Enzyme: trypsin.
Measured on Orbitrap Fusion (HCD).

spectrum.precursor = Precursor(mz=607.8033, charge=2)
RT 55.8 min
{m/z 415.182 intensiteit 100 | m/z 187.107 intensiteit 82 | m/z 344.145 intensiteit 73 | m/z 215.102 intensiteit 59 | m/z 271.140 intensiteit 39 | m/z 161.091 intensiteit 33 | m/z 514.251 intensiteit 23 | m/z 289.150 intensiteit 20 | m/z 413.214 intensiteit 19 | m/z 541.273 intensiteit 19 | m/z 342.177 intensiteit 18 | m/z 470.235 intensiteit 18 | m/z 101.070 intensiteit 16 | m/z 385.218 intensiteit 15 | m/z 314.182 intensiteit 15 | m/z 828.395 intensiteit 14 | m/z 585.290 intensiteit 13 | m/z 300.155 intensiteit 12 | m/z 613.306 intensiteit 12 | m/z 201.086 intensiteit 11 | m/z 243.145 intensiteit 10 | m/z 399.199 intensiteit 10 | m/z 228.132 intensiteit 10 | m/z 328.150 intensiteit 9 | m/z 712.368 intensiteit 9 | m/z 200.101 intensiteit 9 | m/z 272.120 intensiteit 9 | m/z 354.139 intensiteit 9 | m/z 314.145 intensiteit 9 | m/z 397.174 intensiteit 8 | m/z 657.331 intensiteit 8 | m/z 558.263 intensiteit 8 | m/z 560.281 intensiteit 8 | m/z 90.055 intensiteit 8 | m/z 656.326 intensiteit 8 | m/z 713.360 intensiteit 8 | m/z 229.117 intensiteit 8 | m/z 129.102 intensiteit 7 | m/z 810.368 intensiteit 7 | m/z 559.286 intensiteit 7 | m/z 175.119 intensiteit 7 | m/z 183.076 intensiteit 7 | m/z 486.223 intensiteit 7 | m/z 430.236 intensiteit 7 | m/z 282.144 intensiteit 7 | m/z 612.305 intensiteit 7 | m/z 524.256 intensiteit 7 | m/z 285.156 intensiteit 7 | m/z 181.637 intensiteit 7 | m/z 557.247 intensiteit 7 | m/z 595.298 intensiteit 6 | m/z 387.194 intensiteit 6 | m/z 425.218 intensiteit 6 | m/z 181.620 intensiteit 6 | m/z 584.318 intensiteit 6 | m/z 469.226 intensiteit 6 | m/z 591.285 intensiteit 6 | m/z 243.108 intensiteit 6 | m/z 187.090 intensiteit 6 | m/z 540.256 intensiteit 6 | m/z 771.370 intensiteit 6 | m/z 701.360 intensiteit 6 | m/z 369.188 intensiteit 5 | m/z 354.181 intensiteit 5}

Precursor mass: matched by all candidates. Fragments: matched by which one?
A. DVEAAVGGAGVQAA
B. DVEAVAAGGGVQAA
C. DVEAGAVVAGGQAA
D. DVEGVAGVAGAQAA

Pick B, DVEAVAAGGGVQAA. b and y ions matched in the spectrum: 8 for A, 11 for B, 6 for C and 5 for D.

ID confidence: 0.99
Explained peaks:
415.182 → b4+
187.107 → a2+
344.145 → b3+
215.102 → b2+
271.140 → y3-H2O+
161.091 → y2+
514.251 → b5+
289.150 → y3+
342.177 → int. GGVQ
101.070 → Imm-Q
585.290 → b6+
300.155 → int. VEA
201.086 → int. EA
228.132 → int. VQ
200.101 → int. QA
272.120 → y3-NH3+
397.174 → b4-H2O+
90.055 → y1+
656.326 → b7+
229.117 → int. VE
559.286 → y7+
183.076 → int. EA-H2O
282.144 → int. VEA-H2O
285.156 → int. GVQ
243.108 → int. AGGG
701.360 → y9+